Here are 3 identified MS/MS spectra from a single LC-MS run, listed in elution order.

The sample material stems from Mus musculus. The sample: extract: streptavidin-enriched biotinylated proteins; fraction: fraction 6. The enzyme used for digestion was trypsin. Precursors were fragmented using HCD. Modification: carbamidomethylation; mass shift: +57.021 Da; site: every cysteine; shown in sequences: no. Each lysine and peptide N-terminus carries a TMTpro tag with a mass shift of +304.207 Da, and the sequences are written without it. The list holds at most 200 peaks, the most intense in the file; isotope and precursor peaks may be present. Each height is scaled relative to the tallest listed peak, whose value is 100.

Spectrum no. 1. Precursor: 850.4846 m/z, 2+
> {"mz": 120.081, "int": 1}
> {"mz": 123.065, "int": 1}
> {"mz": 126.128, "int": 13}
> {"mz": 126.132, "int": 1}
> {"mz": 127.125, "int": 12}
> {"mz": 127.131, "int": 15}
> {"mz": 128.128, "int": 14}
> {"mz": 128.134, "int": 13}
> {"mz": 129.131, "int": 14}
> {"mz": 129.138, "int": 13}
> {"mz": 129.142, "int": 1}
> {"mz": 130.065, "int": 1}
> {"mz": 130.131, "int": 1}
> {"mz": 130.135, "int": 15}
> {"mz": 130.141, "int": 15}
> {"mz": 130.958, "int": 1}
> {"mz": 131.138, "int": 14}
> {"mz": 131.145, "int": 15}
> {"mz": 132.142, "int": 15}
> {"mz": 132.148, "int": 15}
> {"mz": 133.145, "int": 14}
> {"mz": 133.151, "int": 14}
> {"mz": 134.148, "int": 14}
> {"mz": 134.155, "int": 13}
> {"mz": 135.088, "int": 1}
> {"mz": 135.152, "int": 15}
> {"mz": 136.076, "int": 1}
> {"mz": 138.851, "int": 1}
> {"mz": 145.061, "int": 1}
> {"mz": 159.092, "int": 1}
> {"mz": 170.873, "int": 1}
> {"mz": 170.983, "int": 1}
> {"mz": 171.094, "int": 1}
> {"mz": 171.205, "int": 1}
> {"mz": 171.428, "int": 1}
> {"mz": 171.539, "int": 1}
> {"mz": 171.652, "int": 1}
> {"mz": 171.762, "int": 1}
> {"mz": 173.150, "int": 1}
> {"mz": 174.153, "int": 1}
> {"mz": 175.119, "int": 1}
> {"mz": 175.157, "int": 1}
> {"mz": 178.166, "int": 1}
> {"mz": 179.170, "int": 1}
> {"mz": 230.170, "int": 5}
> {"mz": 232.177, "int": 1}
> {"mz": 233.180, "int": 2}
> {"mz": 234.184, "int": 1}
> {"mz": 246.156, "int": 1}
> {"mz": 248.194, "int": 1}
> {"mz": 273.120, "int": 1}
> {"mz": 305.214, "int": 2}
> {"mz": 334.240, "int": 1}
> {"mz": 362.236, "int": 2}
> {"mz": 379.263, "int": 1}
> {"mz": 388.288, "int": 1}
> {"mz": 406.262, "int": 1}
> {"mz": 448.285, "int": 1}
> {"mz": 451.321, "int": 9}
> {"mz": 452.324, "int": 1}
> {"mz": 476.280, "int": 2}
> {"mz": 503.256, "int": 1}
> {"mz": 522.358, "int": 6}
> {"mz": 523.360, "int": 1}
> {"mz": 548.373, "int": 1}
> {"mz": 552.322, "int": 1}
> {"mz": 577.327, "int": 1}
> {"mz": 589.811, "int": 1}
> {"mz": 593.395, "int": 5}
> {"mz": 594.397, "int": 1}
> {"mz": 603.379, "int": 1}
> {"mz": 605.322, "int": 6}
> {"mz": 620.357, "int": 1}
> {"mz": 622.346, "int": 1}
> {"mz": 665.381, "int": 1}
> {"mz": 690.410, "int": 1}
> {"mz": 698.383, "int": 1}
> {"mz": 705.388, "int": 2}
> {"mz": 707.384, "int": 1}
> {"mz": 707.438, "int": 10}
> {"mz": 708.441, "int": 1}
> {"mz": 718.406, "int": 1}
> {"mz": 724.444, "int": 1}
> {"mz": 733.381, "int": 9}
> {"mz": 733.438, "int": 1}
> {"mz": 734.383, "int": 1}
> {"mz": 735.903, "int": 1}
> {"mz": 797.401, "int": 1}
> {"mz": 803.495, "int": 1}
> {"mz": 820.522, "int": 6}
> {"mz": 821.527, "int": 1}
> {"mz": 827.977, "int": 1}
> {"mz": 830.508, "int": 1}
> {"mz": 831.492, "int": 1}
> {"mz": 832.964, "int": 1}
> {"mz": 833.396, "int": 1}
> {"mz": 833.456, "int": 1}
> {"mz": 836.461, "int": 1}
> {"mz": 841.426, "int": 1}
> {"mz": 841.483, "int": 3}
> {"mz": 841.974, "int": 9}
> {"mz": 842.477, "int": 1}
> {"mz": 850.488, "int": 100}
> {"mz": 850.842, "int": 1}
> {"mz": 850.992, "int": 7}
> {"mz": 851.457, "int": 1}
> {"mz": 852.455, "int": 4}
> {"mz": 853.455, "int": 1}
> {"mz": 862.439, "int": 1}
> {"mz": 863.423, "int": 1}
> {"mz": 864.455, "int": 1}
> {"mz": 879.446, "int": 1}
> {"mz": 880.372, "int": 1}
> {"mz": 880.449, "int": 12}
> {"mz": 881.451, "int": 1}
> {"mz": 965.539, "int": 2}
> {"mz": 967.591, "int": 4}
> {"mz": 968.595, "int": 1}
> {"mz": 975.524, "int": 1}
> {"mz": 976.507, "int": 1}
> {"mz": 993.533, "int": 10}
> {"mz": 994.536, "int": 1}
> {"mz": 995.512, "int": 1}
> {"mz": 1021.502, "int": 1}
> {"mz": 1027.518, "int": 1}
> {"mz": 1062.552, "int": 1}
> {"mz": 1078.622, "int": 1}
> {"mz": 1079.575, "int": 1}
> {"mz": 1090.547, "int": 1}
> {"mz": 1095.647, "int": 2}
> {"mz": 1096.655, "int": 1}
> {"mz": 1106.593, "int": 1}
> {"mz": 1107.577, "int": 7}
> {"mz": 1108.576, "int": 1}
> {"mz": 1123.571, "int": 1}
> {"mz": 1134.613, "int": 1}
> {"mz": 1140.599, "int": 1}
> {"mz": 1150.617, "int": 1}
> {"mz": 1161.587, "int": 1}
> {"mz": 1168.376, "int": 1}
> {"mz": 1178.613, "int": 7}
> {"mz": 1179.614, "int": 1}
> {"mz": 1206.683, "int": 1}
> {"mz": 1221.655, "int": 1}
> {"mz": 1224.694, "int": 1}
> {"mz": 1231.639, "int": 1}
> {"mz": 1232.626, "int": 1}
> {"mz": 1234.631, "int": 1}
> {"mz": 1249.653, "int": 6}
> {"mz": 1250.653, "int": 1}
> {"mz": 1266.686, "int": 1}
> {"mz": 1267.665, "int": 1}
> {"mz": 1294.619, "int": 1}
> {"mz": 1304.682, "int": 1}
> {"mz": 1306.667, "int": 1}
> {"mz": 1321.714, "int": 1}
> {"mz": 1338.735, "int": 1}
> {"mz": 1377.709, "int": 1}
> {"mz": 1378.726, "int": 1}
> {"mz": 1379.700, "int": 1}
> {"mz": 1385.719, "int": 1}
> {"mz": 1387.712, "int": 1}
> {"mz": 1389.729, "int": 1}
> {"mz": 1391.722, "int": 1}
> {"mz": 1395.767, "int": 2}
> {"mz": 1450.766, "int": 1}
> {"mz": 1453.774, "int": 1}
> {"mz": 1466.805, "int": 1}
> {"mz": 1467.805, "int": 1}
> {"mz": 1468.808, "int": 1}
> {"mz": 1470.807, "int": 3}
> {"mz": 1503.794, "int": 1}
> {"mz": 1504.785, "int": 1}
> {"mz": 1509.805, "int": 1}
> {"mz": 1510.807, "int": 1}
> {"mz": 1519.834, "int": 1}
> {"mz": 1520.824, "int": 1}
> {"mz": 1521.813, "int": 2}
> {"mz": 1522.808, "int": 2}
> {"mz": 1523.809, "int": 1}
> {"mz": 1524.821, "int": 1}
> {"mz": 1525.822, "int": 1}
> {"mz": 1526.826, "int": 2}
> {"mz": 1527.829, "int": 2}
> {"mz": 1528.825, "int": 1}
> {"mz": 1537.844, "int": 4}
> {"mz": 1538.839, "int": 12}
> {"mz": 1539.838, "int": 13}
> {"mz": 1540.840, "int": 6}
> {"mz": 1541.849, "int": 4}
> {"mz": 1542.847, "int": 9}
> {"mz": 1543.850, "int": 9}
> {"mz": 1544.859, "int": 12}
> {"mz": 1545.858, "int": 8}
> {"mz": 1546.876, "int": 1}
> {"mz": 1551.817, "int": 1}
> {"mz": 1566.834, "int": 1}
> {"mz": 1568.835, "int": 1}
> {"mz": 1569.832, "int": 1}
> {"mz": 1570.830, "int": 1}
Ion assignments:
120.08	imm. F
126.13	reporter
126.13	reporter
127.13	reporter
127.13	reporter
128.13	reporter
128.13	reporter
129.13	reporter
129.14	reporter
129.14	reporter
130.13	reporter
130.14	reporter
130.14	reporter
131.14	reporter
131.15	reporter
132.14	reporter
132.15	reporter
133.15	reporter
133.15	reporter
134.15	reporter
134.16	reporter
135.15	reporter
305.21	cleaved tag
334.24	a_1
362.24	b_1
448.29	a_2
451.32	y_1
452.32	y_1 iso1
476.28	b_2
522.36	y_2
523.36	y_2 iso1
577.33	a_3
593.40	y_3
594.40	y_3 iso1
605.32	b_3
690.41	y_4-NH3
705.39	a_4
707.44	y_4
708.44	y_4 iso1
733.38	b_4
734.38	b_4 iso1
803.50	y_5-NH3
820.52	y_5
821.53	y_5 iso1
841.48	prec-H2O 2+
841.97	prec-NH3 2+
842.48	prec-NH3 2+ iso1
850.49	prec 2+
850.99	prec 2+ iso1
852.46	a_5
853.46	a_5 iso1
862.44	b_5-H2O
863.42	b_5-NH3
880.45	b_5
881.45	b_5 iso1
965.54	a_6
967.59	y_6
968.60	y_6 iso1
975.52	b_6-H2O
976.51	b_6-NH3
993.53	b_6
994.54	b_6 iso1
1078.62	y_7-NH3
1079.58	a_7
1090.55	b_7-NH3
1095.65	y_7
1096.66	y_7 iso1
1107.58	b_7
1108.58	b_7 iso1
1150.62	a_8
1161.59	b_8-NH3
1178.61	b_8
1179.61	b_8 iso1
1206.68	y_8-H2O
1221.66	a_9
1224.69	y_8
1231.64	b_9-H2O
1232.63	b_9-NH3
1249.65	b_9
1250.65	b_9 iso1
1321.71	y_9-NH3
1338.74	y_9
Top candidate: GNEQFINAAK [very high]
Matched intensity: 78%; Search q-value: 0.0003; Residues whose order the peaks leave open: none

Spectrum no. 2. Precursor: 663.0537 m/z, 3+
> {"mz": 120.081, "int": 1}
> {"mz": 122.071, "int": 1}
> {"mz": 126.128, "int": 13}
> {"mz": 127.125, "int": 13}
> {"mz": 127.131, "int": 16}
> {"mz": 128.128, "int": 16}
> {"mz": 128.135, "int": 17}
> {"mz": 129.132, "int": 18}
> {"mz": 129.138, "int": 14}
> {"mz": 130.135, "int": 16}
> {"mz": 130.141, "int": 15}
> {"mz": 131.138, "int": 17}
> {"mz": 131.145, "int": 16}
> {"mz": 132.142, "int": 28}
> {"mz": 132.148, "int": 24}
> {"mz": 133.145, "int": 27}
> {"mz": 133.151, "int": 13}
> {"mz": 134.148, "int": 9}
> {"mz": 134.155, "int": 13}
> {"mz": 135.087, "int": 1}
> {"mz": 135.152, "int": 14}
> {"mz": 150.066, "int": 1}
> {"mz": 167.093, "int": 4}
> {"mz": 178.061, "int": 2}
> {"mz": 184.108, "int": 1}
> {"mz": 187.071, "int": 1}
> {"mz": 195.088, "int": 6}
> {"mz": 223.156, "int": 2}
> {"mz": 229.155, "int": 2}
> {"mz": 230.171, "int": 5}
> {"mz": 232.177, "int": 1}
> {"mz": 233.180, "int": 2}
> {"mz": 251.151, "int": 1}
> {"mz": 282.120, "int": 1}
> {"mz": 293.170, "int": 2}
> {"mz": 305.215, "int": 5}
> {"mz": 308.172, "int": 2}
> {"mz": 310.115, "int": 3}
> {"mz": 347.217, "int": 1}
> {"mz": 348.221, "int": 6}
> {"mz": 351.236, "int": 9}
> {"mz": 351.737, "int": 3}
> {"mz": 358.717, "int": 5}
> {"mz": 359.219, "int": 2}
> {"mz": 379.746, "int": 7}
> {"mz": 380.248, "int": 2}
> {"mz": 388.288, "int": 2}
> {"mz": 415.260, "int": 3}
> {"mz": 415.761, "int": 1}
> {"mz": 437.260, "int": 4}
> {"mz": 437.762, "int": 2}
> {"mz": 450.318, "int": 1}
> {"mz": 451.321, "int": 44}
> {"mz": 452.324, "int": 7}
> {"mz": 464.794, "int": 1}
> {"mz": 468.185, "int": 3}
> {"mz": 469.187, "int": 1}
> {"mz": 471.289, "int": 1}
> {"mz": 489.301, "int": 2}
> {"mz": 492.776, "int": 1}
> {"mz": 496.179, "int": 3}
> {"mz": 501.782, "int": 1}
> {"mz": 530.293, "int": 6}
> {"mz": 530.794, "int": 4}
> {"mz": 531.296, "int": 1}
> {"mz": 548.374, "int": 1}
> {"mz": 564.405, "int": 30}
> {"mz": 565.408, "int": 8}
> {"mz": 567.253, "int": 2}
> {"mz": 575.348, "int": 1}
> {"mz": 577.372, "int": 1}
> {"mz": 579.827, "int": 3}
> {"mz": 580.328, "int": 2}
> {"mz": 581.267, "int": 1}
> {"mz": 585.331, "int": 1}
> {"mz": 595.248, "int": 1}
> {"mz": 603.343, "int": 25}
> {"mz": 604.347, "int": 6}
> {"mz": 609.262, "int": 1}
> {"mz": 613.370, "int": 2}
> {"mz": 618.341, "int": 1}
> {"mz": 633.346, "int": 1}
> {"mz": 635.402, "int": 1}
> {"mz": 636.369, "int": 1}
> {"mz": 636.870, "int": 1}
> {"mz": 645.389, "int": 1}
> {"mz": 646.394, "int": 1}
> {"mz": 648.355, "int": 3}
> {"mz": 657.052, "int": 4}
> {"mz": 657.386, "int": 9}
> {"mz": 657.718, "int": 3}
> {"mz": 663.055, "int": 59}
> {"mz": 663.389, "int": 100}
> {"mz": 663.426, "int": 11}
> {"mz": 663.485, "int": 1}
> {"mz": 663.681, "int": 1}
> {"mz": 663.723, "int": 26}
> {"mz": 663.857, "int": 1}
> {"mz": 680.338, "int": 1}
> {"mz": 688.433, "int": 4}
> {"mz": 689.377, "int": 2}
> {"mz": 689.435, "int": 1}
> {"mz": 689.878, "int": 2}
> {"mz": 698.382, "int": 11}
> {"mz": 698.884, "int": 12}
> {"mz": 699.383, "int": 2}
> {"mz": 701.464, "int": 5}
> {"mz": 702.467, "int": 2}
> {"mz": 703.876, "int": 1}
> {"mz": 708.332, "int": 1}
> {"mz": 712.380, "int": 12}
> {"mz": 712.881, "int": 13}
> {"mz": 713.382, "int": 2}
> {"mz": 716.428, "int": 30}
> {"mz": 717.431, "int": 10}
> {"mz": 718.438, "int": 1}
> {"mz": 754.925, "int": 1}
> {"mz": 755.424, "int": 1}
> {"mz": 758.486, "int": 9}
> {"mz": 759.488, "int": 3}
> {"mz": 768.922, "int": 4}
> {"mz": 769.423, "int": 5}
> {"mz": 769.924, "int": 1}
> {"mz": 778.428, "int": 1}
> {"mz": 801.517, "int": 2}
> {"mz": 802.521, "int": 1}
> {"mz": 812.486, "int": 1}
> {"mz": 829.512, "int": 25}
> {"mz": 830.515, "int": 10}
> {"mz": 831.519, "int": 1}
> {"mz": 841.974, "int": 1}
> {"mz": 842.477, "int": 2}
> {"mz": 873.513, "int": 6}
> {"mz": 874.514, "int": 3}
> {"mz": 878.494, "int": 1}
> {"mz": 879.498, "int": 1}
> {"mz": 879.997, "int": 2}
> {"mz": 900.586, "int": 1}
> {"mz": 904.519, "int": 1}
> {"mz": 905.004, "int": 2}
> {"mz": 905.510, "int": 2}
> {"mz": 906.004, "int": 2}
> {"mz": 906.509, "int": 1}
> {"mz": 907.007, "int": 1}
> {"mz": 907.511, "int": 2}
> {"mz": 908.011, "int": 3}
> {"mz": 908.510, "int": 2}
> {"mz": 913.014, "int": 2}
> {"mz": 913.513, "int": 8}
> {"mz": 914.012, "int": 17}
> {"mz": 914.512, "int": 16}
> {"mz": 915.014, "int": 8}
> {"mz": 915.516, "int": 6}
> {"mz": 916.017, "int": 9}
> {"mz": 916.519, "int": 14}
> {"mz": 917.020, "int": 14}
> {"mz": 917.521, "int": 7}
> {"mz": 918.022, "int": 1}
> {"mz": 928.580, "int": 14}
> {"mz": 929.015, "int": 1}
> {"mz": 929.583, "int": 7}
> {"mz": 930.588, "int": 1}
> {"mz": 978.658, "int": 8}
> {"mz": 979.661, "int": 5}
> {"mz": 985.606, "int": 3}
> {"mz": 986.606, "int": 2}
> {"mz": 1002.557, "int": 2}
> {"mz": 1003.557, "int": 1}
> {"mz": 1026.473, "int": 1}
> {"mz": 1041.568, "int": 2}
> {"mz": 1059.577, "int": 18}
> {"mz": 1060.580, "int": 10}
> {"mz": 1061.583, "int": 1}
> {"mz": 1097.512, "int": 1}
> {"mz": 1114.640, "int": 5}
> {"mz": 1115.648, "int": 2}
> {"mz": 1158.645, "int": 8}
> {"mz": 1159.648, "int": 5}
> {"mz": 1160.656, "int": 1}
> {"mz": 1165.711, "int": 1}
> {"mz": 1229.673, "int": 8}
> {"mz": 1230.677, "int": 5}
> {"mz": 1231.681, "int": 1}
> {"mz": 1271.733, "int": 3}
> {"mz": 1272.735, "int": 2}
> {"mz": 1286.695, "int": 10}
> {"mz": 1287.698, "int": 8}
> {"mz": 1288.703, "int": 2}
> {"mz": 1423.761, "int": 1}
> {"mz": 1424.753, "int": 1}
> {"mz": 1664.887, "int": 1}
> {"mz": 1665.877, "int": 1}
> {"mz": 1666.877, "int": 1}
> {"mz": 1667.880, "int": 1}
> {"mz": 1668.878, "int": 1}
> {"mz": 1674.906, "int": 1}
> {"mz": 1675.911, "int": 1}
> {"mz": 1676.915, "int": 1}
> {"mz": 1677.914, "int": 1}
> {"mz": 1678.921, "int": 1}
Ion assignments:
126.13	reporter
127.13	reporter
127.13	reporter
128.13	reporter
128.14	reporter
129.13	reporter
129.14	reporter
130.14	reporter
130.14	reporter
131.14	reporter
131.15	reporter
132.14	reporter
132.15	reporter
133.15	reporter
133.15	reporter
134.15	reporter
134.16	reporter
135.15	reporter
167.09	internal GH-CO
187.07	internal GE
195.09	internal GH
223.16	internal HI-CO
251.15	internal HI
305.22	cleaved tag
308.17	internal GHI
310.12	internal DGH
351.24	y_3 2+
351.74	y_3 2+ iso1
379.75	y_4 2+
380.25	y_4 2+ iso1
437.26	y_5 2+
437.76	y_5 2+ iso1
451.32	y_1
452.32	y_1 iso1
471.29	b_2-H2O
489.30	b_2
492.78	y_6-H2O 2+
501.78	y_6 2+
530.29	y_7 2+
530.79	y_7 2+ iso1
531.30	y_7 2+ iso2
564.41	y_2
565.41	y_2 iso1
575.35	a_3
579.83	y_8 2+
580.33	y_8 2+ iso1
585.33	b_3-H2O
603.34	b_3
604.35	b_3 iso1
636.37	y_9 2+
636.87	y_9 2+ iso1
657.05	prec-H2O 3+
657.39	prec-NH3 3+
657.72	prec-NH3 3+ iso1
663.06	prec 3+
663.39	prec 3+ iso1
688.43	a_4
689.44	a_4 iso1
701.46	y_3
702.47	y_3 iso1
712.38	b_11 2+
712.88	b_11 2+ iso1
713.38	b_11 2+ iso2
716.43	b_4
717.43	b_4 iso1
718.44	b_4 iso2
758.49	y_4
759.49	y_4 iso1
768.92	b_12 2+
769.42	b_12 2+ iso1
769.92	b_12 2+ iso2
801.52	a_5
802.52	a_5 iso1
812.49	b_5-NH3
829.51	b_5
830.52	b_5 iso1
831.52	b_5 iso2
873.51	y_5
874.51	y_5 iso1
900.59	a_6
928.58	b_6
929.58	b_6 iso1
930.59	b_6 iso2
985.61	b_7
986.61	b_7 iso1
1002.56	y_6
1003.56	y_6 iso1
1041.57	y_7-H2O
1059.58	y_7
1060.58	y_7 iso1
1061.58	y_7 iso2
1114.64	b_8
1115.65	b_8 iso1
1158.65	y_8
1159.65	y_8 iso1
1160.66	y_8 iso2
1229.67	b_9
1230.68	b_9 iso1
1231.68	b_9 iso2
1271.73	y_9
1272.74	y_9 iso1
1286.70	b_10
1287.70	b_10 iso1
1288.70	b_10 iso2
1423.76	b_11
1424.75	b_11 iso1
Top candidate: PSNLLVGEDGHIK [very high]
Matched intensity: 76%; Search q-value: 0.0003; Residues whose order the peaks leave open: P1-S2

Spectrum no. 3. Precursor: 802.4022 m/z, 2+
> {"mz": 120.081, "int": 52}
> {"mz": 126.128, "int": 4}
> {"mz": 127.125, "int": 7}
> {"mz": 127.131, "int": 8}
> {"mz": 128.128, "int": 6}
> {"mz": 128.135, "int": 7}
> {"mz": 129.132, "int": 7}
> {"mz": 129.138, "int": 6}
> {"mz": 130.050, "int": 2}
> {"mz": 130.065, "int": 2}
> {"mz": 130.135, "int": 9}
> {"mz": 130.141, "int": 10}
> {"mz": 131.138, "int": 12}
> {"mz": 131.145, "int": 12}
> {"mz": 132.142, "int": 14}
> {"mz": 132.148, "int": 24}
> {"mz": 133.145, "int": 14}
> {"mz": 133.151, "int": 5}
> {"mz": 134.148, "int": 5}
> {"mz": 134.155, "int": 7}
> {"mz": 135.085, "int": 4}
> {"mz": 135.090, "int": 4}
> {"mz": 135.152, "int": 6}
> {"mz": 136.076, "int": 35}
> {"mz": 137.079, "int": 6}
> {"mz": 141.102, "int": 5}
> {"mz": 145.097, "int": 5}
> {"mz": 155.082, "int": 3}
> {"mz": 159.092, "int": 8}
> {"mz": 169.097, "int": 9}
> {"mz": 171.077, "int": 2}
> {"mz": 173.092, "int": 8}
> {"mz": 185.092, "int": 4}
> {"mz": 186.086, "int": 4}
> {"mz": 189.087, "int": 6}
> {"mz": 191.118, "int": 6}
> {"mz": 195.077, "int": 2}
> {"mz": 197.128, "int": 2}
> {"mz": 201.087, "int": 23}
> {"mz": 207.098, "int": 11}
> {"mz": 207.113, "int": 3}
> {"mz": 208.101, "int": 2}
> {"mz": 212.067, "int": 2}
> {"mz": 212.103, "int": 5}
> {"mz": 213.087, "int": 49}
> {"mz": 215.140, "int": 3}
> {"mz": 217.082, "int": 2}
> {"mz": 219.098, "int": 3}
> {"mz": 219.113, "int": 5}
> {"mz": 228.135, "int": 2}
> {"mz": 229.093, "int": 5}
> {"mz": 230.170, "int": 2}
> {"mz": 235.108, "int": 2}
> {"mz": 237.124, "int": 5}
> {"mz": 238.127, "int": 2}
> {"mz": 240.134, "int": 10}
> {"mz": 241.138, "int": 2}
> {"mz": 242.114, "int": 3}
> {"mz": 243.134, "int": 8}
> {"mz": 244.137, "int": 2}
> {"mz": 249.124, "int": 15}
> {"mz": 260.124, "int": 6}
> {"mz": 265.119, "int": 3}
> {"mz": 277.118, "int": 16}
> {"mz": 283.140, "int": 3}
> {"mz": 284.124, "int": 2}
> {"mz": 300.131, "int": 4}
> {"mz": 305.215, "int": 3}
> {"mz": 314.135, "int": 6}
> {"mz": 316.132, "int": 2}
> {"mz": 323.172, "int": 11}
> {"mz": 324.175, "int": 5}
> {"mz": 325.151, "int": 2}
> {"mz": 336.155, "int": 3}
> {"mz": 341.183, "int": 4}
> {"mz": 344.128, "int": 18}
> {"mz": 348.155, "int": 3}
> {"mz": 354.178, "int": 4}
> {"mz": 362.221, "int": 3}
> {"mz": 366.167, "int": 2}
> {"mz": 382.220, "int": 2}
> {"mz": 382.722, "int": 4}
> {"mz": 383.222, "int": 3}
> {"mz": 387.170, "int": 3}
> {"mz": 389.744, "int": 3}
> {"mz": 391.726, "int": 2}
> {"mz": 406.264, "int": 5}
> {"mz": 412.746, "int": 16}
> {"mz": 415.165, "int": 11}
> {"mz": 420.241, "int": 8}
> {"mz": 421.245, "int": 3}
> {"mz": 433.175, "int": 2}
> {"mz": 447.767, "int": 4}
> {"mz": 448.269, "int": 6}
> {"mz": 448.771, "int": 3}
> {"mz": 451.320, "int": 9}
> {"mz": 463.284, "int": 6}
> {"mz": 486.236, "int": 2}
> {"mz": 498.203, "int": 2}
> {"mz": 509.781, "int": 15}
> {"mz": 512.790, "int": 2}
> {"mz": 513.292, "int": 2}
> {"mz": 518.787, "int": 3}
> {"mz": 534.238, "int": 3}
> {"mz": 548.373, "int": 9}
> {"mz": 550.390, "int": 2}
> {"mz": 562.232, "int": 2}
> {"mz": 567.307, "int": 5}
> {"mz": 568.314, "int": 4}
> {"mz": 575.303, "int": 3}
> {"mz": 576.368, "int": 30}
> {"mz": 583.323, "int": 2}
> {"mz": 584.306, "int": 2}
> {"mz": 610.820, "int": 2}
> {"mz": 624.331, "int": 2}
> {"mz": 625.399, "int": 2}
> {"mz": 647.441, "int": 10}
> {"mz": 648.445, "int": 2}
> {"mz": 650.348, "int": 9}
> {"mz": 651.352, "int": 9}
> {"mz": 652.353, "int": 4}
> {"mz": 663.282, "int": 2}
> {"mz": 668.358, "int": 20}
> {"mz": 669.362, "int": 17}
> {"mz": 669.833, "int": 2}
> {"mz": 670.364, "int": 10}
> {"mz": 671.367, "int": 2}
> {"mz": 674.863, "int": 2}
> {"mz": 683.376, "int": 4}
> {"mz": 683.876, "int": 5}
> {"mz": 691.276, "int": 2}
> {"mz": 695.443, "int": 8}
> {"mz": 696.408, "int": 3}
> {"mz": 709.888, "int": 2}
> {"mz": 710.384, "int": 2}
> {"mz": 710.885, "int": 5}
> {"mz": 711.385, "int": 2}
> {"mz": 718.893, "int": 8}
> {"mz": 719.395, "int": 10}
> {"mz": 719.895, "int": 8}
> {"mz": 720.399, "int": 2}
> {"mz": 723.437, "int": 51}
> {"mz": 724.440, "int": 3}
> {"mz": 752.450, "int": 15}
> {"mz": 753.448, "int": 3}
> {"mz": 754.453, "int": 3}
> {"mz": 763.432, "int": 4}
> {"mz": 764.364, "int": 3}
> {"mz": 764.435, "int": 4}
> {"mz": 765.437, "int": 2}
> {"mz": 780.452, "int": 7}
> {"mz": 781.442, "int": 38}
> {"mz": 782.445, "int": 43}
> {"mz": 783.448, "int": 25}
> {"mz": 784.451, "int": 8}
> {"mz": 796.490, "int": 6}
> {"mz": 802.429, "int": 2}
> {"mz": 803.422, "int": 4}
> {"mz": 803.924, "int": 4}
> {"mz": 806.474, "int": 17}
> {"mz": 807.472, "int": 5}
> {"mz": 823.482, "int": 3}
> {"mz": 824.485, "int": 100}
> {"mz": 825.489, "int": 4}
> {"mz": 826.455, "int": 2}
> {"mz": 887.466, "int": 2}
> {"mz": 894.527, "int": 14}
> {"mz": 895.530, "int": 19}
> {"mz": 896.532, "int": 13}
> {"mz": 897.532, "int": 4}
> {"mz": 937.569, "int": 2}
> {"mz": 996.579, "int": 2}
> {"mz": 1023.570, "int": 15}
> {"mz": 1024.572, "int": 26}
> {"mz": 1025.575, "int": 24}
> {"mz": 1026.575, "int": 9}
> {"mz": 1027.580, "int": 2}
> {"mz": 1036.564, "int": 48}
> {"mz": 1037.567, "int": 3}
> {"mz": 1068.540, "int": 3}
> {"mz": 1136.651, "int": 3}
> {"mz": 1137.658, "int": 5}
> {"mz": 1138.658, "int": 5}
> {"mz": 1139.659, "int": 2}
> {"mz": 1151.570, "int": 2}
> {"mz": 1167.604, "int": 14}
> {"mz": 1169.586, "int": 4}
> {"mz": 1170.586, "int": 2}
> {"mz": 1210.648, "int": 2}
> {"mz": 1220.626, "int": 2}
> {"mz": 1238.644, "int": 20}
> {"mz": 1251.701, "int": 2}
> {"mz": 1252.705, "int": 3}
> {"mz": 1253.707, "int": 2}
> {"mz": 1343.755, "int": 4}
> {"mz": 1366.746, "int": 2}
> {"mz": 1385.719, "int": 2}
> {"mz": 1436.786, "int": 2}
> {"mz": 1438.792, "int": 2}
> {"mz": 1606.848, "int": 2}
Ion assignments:
120.08	imm. F
126.13	reporter
127.13	reporter
127.13	reporter
128.13	reporter
128.14	reporter
129.13	reporter
129.14	reporter
130.14	reporter
130.14	reporter
131.14	reporter
131.15	reporter
132.14	reporter
132.15	reporter
133.15	reporter
133.15	reporter
134.15	reporter
134.16	reporter
135.15	reporter
201.09	y_2-H2O
219.10	y_2
305.22	cleaved tag
314.14	internal TPD
344.13	internal PDM
348.16	y_3-H2O
366.17	y_3
406.26	b_1
415.17	internal PDMA
463.28	b_2
548.37	a_3
562.23	internal PDMAF
576.37	b_3
691.28	internal PDMAFE
695.44	a_4
723.44	b_4
724.44	b_4 iso1
796.49	a_5
806.47	b_5-H2O
807.47	b_5-H2O iso1
824.49	b_5
825.49	b_5 iso1
1036.56	b_7
1037.57	b_7 iso1
1167.60	b_8
1210.65	a_9
1220.63	b_9-H2O
1238.64	b_9
1385.72	b_10
Top candidate: TGLFTPDMAFEA [very high]
Matched intensity: 40%; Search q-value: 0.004; Residues whose order the peaks leave open: P6-D7, E11-A12